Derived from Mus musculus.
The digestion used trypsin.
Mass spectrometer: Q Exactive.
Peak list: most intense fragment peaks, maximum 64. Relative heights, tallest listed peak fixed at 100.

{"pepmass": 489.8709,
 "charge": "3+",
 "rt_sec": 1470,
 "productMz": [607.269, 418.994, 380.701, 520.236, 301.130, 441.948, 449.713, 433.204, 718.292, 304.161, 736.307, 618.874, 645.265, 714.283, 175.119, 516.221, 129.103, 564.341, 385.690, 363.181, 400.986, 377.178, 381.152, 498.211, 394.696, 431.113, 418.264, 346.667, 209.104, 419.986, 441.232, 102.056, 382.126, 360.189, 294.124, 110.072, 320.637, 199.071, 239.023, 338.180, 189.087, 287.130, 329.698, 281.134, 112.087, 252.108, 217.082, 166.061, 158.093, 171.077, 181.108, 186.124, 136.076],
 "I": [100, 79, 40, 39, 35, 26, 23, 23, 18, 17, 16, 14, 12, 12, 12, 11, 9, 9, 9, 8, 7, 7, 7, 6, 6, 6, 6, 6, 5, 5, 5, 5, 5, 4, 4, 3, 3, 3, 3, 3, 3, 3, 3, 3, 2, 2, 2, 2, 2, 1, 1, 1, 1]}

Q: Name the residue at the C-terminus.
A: Arginine, symbol R.

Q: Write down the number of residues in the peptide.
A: Length: 12 residues.

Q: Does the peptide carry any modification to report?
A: No reportable modification.

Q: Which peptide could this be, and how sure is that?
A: YHNTESESSEER [99%]

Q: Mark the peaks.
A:
- 175.12: y1+
- 304.16: y2+
- 433.20: y3+
- 520.24: y4+
- 607.27: y5+
- 736.31: y6+
- 301.13: b2+
- 516.22: b4+
- 645.27: b5+
- 158.09: y1-NH3+
- 252.11: y4-NH3++
- 498.21: b4-H2O+
- 714.28: b6-H2O+
- 189.09: int. ES-CO
- 199.07: int. ES-H2O
- 217.08: int. ES
- 102.06: imm(E)
- 110.07: imm(H)
- 112.09: imm(R-NH3)
- 136.08: imm(Y)

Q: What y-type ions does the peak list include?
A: y1, y2, y3, y4, y5 and y6.

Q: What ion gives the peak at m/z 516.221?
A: Peak m/z 516.221 -> b4+: the first 4 residues (YHNT), charge 1+.